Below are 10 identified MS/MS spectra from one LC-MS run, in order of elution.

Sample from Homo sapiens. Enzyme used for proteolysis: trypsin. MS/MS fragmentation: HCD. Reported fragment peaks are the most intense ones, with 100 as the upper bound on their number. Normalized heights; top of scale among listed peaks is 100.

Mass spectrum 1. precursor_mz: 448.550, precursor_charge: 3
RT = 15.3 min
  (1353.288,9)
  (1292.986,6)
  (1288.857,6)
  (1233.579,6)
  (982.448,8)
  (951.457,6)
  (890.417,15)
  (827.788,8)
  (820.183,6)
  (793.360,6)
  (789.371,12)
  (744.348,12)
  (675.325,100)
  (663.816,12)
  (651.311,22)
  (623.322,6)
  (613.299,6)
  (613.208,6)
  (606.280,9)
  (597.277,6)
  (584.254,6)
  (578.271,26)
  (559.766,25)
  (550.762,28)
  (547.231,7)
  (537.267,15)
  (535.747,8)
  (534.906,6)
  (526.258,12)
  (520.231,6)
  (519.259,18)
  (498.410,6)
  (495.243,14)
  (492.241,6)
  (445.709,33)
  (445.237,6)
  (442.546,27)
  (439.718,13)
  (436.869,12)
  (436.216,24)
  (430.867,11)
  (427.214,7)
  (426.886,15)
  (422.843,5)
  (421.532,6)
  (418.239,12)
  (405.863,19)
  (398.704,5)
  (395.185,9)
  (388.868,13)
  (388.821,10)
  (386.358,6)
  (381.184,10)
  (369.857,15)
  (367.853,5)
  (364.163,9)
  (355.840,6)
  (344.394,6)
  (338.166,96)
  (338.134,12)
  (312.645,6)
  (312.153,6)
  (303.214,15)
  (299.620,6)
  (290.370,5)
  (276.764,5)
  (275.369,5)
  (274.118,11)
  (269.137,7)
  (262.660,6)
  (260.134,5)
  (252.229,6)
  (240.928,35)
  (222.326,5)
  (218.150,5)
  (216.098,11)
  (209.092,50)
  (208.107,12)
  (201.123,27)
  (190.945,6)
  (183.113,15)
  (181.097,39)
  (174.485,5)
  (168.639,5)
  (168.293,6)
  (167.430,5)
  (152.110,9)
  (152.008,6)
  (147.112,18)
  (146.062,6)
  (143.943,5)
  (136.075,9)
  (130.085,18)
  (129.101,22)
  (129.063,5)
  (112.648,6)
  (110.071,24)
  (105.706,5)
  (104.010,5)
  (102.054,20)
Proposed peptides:
1. QPEVTNPC[+57.0215]DRK - near certain, 99%
Formula: C54H90N18O20S; Source protein: Prolow-density lipoprotein receptor-related protein 1 (LRP1, Q07954); Position in protein: 4144-4154; Measured neutral mass: 1342.628 Da
Assigned peaks: y5 at 675.325, y5^2 at 338.166, b2-NH3 at 209.092, y7^2 at 445.709, y9-H2O^2 at 550.762, prec-H2O^3 at 442.546, int. VT at 201.123, y4 at 578.271, y9^2 at 559.766, b4-H2O at 436.216, b6-H2O at 651.311, y1-H2O at 129.101, Imm-E at 102.054, y10^3 at 405.863, y1-NH3 at 130.085, y1 at 147.112, b5-H2O at 537.267, y2 at 303.214, y7 at 890.417, int. VT-H2O at 183.113, y8^2 at 495.243, b3-NH3 at 338.134, b2-H2O at 208.107, y3 at 418.239, y6 at 789.371, int. TN at 216.098, y6^2 at 395.185, y2^2 at 152.110

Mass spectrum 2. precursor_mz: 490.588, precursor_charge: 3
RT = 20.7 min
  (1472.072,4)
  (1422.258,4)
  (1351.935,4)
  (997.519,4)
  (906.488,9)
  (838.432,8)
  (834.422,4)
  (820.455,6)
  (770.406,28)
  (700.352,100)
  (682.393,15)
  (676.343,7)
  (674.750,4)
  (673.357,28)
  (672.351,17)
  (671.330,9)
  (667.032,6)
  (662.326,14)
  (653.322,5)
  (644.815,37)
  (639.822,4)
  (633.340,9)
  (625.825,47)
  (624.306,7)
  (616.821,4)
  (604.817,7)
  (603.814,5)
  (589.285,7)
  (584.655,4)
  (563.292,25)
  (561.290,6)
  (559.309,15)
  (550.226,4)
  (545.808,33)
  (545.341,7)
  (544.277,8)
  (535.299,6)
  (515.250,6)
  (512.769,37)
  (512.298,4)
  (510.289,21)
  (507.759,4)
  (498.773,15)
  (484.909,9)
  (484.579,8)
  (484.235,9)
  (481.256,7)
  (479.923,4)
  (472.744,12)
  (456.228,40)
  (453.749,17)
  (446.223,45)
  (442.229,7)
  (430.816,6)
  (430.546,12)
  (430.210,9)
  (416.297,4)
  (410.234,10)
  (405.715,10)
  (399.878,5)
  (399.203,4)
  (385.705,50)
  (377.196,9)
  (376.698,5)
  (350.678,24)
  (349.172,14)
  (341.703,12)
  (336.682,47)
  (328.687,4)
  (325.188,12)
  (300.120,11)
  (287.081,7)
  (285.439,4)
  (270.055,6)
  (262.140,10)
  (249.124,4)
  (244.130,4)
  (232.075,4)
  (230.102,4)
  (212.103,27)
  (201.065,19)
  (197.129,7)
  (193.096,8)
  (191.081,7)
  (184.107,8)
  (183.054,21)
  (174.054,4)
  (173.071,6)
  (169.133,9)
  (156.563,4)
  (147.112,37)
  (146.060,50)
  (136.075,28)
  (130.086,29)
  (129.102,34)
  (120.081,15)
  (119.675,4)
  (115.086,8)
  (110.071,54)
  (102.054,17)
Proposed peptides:
1. GYRSVHPNLPSDK - near certain, 99%
Formula: C64H100N20O20; Source protein: Sorbin and SH3 domain-containing protein 1 (SORBS1, Q9BX66); Position in protein: 133-145; Measured neutral mass: 1468.742 Da
Assigned peaks: b6 at 700.352, Imm-H at 110.071, y7^2 at 385.705, y4 at 446.223, b8^2 at 456.228, b9^2 at 512.769, y1 at 147.112, y1-H2O at 129.102, y1-NH3 at 130.086, y6 at 673.357, Imm-Y at 136.075, y7 at 770.406, int. PN at 212.103, b5 at 563.292, b6^2 at 350.678, y5 at 559.309, b12^2 at 662.326, y3 at 349.172, int. PNL at 325.188, int. PSD at 300.120, y2 at 262.140, b3 at 377.196, prec-NH3^3 at 484.909, prec-H2O^3 at 484.579, a2 at 193.096, int. PN-CO at 184.107, b11^2 at 604.817, b10^2 at 561.290, a5 at 535.299, b12-H2O^2 at 653.322, y7-H2O^2 at 376.698, b7^2 at 399.203, y11-NH3^2 at 616.821, y2-H2O at 244.130

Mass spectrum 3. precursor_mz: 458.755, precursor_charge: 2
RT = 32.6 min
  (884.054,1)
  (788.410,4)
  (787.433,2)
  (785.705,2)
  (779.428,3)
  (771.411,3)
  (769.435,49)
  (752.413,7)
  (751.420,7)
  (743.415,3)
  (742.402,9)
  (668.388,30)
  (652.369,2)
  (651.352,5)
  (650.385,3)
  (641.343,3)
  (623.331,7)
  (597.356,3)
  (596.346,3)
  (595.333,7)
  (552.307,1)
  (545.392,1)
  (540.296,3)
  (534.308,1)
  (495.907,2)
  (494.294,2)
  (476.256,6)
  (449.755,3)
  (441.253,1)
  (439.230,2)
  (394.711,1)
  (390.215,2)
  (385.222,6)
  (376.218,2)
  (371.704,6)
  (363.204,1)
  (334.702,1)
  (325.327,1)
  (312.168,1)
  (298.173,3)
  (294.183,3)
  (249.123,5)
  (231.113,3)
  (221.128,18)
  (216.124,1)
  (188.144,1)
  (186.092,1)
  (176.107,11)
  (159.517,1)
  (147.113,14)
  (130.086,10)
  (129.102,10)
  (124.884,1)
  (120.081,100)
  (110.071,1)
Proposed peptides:
1. FTARFFK - near certain, 99%
Formula: C46H65N11O9; Measured neutral mass: 915.495 Da
Assigned peaks: Imm-F at 120.081, y6 at 769.435, y5 at 668.388, a2 at 221.128, y1 at 147.113, y1-NH3 at 130.086, y1-H2O at 129.102, b5 at 623.331, y6-H2O at 751.420, a5 at 595.333, y6-NH3 at 752.413, y6^2 at 385.222, b4 at 476.256, b2 at 249.123, y2 at 294.183, b2-H2O at 231.113, y4 at 597.356, prec-H2O^2 at 449.755, y6-H2O^2 at 376.218, y3 at 441.253, y5^2 at 334.702, b5^2 at 312.168

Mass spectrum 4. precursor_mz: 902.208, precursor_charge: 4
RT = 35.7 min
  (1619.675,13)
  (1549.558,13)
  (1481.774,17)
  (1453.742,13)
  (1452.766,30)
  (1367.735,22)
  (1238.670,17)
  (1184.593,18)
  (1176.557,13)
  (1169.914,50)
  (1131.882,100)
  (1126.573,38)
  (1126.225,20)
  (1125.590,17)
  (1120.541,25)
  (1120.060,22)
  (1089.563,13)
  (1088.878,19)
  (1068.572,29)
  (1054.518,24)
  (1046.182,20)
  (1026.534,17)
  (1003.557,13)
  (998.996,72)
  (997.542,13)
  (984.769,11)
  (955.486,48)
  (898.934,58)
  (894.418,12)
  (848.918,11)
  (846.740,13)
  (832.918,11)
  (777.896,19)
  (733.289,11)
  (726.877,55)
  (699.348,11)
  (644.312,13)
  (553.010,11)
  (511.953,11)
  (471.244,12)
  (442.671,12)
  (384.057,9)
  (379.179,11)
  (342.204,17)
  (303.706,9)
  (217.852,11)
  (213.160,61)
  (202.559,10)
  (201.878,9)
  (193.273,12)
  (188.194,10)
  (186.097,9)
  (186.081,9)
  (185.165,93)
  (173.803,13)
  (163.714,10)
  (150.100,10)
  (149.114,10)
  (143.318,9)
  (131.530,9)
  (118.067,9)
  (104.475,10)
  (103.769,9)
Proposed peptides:
1. VIEEEQRLAGIENQSLDQTPQSHSSEQIQAIK - very likely, 90%
Formula: C151H249N45O57; Source protein: cGMP-inhibited 3',5'-cyclic phosphodiesterase 3A (PDE3A, Q14432); Position in protein: 1089-1120; Measured neutral mass: 3604.803 Da
Assigned peaks: y30^3 at 1131.882, a2 at 185.165, y18^2 at 998.996, b2 at 213.160, y16^2 at 898.934, y13^2 at 726.877, y17^2 at 955.486, y13 at 1452.766, b9 at 1068.572, y19-NH3^2 at 1054.518, y20^2 at 1120.060, b12 at 1367.735, y29^3 at 1088.878, y21^2 at 1184.593, b13 at 1481.774, b11 at 1238.670, b3 at 342.204, b10 at 1125.590, b8 at 997.542, y23^3 at 846.740, y9 at 1003.557, b4 at 471.244, b15^2 at 848.918, y15-NH3^2 at 832.918

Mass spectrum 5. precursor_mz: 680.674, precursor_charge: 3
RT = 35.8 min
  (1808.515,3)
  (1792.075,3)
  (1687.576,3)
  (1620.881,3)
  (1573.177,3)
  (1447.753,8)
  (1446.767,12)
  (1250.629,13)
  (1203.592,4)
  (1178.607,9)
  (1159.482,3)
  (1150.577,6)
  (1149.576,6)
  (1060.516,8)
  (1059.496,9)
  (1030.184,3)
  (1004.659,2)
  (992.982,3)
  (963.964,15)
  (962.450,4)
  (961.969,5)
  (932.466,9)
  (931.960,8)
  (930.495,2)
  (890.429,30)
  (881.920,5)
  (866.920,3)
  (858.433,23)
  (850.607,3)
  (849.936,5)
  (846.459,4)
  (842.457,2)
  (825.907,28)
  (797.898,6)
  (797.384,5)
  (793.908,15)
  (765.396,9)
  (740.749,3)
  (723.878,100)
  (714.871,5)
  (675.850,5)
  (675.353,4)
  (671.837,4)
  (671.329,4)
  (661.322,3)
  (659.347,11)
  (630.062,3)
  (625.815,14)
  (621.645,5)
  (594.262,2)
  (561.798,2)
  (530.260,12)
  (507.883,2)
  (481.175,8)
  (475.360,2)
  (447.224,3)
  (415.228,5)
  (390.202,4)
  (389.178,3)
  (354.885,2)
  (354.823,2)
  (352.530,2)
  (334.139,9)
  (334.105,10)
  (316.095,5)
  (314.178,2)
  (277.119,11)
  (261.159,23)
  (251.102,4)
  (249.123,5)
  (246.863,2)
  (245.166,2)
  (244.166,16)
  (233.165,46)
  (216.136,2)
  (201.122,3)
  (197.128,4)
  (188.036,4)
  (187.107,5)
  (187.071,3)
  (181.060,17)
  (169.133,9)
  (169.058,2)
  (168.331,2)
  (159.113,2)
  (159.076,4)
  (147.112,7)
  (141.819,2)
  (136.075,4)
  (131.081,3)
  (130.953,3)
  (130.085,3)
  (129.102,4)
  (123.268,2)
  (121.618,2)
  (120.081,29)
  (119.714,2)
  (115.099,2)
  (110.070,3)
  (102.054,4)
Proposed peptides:
1. IFEGM[+15.9949]PVTFTC[+57.0215]RVAGNPK - near certain, 99%
Formula: C90H142N24O26S2; Source protein: Palladin (PALLD, Q8WX93); Position in protein: 1012-1029; Measured neutral mass: 2039.000 Da
Assigned peaks: y13^2 at 723.878, a2 at 233.165, y16^2 at 890.429, Imm-F at 120.081, y15^2 at 825.907, b2 at 261.159, y16-CH4SO^2 at 858.433, y2 at 244.166, y17^2 at 963.964, y15-CH4SO^2 at 793.908, y11^2 at 625.815, y11 at 1250.629, b5-CH4SO at 530.260, int. FE at 277.119, int. EGM[+15.9949] at 334.105, y17-CH4SO^2 isotope at 932.466, int. PV-CO at 169.133, int. FEG at 334.139, int. FEGM[+15.9949] at 481.175, y17-CH4SO^2 at 931.960, y1 at 147.112, y10 isotope at 1150.577, y10 at 1149.576, y13-H2O^2 at 714.871, y12^2 isotope at 675.850, y4 at 415.228, int. EGM[+15.9949]-H2O at 316.095, int. TF at 249.123, y16-NH3^2 at 881.920, b3 at 390.202, int. PV at 197.128, Imm-E at 102.054, int. EG-CO at 159.076, y12^2 at 675.353, y1-H2O at 129.102, int. VT at 201.122, int. EG at 187.071, b4 at 447.224, y1-NH3 at 130.085, b5 at 594.262

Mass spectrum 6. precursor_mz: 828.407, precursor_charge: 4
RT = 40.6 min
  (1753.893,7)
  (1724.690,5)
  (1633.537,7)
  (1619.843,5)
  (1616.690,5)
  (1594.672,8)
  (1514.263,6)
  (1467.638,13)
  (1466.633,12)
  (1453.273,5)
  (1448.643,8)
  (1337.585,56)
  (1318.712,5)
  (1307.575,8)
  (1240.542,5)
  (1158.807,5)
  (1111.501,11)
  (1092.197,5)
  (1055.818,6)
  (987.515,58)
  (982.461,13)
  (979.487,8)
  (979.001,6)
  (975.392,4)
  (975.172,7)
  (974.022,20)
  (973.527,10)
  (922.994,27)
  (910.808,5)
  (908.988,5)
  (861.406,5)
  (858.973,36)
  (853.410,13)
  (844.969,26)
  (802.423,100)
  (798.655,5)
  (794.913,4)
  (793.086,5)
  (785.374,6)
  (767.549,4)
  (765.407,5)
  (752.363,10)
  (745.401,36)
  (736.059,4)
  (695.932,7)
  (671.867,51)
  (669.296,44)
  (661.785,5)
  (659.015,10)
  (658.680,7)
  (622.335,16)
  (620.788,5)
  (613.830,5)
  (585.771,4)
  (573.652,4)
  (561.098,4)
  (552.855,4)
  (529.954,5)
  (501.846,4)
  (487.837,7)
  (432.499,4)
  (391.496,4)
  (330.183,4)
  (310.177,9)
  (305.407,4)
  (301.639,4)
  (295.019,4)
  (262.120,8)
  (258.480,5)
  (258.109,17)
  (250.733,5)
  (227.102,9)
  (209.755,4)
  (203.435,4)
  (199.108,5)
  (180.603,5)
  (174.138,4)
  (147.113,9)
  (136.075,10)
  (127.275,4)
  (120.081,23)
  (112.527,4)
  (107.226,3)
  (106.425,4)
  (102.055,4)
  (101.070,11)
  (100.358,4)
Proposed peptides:
1. MARRLLGADSATVFNIQEPEEETANQEYK - near certain, 99%
Formula: C141H224N40O50S; Source protein: Palladin (PALLD, Q8WX93); Position in protein: 932-960; Measured neutral mass: 3309.599 Da
Assigned peaks: b15^2 at 802.423, b18^2 at 987.515, y11 at 1337.585, b13^2 at 671.867, y11^2 at 669.296, b16^2 at 858.973, b14^2 at 745.401, b17^2 at 922.994, Imm-F at 120.081, int. QE at 258.109, b12^2 at 622.335, y12 isotope at 1467.638, y7 at 853.410, y8 at 982.461, y12 at 1466.633, Imm-Q at 101.070, y9 at 1111.501, b18^3 isotope at 659.015, y6 at 752.363, Imm-Y at 136.075, y2 at 310.177, int. EP at 227.102, y1 at 147.113, int. FN at 262.120, y13 at 1594.672, b18^3 at 658.680, b18-NH3^2 at 979.001, int. EP-CO at 199.108, y10 at 1240.542, Imm-E at 102.055

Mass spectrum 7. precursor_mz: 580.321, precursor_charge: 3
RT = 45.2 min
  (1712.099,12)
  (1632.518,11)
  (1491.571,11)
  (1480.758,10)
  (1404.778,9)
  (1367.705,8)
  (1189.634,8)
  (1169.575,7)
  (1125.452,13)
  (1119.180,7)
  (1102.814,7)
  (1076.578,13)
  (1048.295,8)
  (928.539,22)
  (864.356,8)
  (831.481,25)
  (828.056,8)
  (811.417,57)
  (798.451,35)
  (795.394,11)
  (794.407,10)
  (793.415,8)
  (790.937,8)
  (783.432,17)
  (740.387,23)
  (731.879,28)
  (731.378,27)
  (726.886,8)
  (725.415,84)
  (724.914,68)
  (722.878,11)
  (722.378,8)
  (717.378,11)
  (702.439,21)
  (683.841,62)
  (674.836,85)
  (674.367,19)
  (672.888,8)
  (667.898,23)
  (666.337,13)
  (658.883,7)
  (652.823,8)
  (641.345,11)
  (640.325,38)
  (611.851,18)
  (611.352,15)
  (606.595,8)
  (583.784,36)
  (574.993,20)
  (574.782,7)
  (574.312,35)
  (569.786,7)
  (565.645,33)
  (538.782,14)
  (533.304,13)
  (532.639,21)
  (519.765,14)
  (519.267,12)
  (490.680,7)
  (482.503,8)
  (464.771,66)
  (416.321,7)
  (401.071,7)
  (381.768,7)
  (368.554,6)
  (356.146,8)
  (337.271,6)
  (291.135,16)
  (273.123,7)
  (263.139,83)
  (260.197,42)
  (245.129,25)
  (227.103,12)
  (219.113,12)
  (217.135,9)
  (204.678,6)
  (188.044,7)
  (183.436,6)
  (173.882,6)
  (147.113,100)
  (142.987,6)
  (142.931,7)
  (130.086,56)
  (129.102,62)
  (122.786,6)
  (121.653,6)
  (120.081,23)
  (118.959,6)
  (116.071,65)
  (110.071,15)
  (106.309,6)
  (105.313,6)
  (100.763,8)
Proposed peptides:
1. [+42.0106]-TFNIRHPEELSLLK - near certain, 99%
Formula: C79H127N21O23; Source protein: Fermitin family homolog 2 (FERMT2, Q96AC1); Position in protein: 129-142; Measured neutral mass: 1737.941 Da
Assigned peaks: y1 at 147.113, b11-H2O^2 at 674.836, y12^2 isotope at 725.415, a2 at 263.139, y12^2 at 724.914, y8^2 at 464.771, a1 at 116.071, y1-H2O at 129.102, b11^2 at 683.841, b6 at 811.417, y1-NH3 at 130.086, y2 at 260.197, b10^2 at 640.325, b9^2 at 583.784, prec-H2O^3 at 574.312, y13^2 at 798.451, b12-NH3^2 at 731.879, b12-H2O^2 at 731.378, y7 at 831.481, y11^2 at 667.898, b12^2 at 740.387, Imm-F at 120.081, y8 at 928.539, y6 at 702.439, y13^3 at 532.639, b5 at 674.367, y10^2 isotope at 611.851, a6 at 783.432, b2 at 291.135, Imm-H at 110.071, y10^2 at 611.352, b8^2 isotope at 519.765, y9^2 at 533.304, b8^2 at 519.267, int. PE at 227.103, b6-NH3 at 794.407, int. PEE at 356.146, b6-H2O at 793.415, y11-H2O^2 at 658.883, b2-H2O at 273.123, b9-H2O^2 at 574.782

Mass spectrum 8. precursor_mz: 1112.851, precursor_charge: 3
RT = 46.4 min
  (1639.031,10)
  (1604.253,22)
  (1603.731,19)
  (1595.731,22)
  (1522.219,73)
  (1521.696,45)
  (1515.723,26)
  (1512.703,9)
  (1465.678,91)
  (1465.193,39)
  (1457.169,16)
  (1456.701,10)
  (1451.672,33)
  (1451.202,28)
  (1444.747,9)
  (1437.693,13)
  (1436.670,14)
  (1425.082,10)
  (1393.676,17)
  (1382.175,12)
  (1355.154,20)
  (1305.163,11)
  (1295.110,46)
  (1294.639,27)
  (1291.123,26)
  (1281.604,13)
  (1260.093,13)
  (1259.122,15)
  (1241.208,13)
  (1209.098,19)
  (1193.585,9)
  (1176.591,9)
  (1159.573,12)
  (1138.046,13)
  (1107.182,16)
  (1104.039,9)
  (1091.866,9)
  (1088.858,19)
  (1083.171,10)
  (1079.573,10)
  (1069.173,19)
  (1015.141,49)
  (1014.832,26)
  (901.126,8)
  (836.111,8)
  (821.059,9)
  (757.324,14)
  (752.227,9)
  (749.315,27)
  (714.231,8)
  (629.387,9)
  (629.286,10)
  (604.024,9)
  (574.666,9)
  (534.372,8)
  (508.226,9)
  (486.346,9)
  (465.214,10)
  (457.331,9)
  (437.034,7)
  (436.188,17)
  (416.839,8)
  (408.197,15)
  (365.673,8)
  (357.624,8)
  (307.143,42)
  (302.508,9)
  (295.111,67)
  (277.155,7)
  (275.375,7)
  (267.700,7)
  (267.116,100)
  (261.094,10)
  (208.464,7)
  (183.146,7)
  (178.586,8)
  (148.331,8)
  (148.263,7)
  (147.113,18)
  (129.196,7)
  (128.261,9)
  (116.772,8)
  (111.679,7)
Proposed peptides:
1. MYLGYEYVTAIRNLREGTC[+57.0215]PEAPTDEC[+57.0215]K - very likely, 90%
Formula: C143H222N38O48S3; Source protein: Serotransferrin (TF, P02787); Position in protein: 332-359; Measured neutral mass: 3335.531 Da
Assigned peaks: a2 at 267.116, b2 at 295.111, y26^2 at 1521.696, y2 at 307.143, y25^2 at 1465.193, b25^2 at 1451.202, y6 at 749.315, b22^2 at 1294.639, b26^2 at 1515.723, b27^2 at 1595.731, y23^2 at 1355.154, y21^2 at 1209.098, y27^3 at 1069.173, y1 at 147.113, b24^2 at 1393.676, y3 at 436.188, prec-NH3^3 at 1107.182, b3 at 408.197, b21^2 at 1259.122, b6 at 757.324, y24^2 at 1436.670, y22-H2O^2 at 1281.604, y20^2 at 1159.573, b4 at 465.214, y26-H2O^2 at 1512.703, int. YL at 277.155

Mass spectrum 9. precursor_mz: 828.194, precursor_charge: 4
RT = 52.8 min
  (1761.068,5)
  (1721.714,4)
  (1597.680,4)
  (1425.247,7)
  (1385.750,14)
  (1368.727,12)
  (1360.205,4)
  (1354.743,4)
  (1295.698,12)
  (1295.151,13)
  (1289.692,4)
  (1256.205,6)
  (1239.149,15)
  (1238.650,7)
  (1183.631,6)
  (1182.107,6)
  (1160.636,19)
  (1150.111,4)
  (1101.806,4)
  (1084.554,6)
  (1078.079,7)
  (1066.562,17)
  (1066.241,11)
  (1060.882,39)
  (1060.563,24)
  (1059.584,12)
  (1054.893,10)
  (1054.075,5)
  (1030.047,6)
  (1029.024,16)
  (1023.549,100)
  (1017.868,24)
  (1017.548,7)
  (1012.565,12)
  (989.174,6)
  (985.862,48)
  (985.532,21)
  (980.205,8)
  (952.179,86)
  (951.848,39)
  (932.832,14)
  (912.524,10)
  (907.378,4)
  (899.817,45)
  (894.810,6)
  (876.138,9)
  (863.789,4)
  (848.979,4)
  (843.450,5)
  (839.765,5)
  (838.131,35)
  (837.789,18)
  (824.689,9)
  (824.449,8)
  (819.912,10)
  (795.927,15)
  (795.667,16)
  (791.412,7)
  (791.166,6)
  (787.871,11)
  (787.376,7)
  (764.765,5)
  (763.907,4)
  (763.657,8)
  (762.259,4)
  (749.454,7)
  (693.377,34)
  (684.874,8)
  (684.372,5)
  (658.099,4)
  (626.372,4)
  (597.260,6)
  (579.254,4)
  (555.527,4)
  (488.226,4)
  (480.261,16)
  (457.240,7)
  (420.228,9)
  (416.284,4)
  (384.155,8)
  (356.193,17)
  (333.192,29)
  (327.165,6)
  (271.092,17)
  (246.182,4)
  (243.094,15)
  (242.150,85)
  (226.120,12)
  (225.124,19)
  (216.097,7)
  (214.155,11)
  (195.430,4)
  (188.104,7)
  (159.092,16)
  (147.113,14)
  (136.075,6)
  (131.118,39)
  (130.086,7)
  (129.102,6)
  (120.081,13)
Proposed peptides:
1. LQNTGVADGYPVRLEC[+57.0215]RVLGVPPPQIFWK - near certain, 99%
Formula: C152H237N41O40S; Source protein: Palladin (PALLD, Q8WX93); Position in protein: 1240-1268; Measured neutral mass: 3308.747 Da
Assigned peaks: y27^3 at 1023.549, y25^3 isotope at 952.179, b2 at 242.150, y26^3 isotope at 985.862, y23^3 at 899.817, y25^3 at 951.848, y21^3 isotope at 838.131, y2 at 333.192, y26^3 at 985.532, b2-NH3 at 225.124, y21^3 at 837.789, b3 at 356.193, Imm-W at 159.092, y3 at 480.261, y24^3 at 932.832, y1 at 147.113, Imm-F at 120.081, y8 at 1012.565, y28^3 at 1066.241, a2 at 214.155, y22^3 at 876.138, int. PPPQ at 420.228, y1-NH3 at 130.086, b4 at 457.240, y1-H2O at 129.102, Imm-Y at 136.075, y21^2 at 1256.205, b7 at 684.372, b24^3 at 863.789, y14^2 at 848.979

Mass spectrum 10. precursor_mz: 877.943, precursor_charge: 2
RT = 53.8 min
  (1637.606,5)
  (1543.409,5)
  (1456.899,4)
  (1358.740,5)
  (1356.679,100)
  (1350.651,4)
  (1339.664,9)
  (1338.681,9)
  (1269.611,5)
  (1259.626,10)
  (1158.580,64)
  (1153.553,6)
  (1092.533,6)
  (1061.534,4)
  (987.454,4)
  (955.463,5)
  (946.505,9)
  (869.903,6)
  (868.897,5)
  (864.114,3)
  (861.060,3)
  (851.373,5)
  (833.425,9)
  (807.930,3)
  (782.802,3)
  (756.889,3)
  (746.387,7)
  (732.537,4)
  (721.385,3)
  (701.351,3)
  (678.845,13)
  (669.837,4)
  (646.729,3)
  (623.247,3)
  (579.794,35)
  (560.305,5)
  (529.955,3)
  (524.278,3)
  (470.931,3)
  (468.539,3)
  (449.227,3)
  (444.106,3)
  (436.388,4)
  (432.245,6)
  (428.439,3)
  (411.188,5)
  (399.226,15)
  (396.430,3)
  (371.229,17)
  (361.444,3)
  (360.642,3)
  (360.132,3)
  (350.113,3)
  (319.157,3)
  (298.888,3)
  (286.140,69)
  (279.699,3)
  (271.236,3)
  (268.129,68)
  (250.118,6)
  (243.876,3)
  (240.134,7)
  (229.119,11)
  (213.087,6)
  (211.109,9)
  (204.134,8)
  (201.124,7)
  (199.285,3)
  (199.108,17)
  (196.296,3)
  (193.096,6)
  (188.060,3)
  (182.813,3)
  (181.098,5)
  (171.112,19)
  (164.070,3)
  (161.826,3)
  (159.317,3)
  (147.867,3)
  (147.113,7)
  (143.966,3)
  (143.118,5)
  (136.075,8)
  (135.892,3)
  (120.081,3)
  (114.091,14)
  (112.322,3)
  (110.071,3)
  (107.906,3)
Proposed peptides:
1. [+42.0106]-VSGLPTPDLSWQLDGK - very likely, 90%
Formula: C79H123N19O26; Source protein: Palladin (PALLD, Q8WX93); Position in protein: 1158-1173; Measured neutral mass: 1753.871 Da
Assigned peaks: y12 at 1356.679, b3 at 286.140, b3-H2O at 268.129, y10 at 1158.580, y10^2 at 579.794, int. GL at 171.112, a4 at 371.229, int. PT at 199.108, b4 at 399.226, a1 at 114.091, y12^2 at 678.845, b2 at 229.119, y11 at 1259.626, y12-H2O at 1338.681, y8 at 946.505, b2-H2O at 211.109, y12-NH3 at 1339.664, y2 at 204.134, y6 at 746.387, y1 at 147.113, a2 at 201.124, int. PD at 213.087, y4 at 432.245, int. PTPD at 411.188, int. GL-CO at 143.118, y5 at 560.305, int. PT-H2O at 181.098, y9 at 1061.534, y12-H2O^2 at 669.837, y3 at 319.157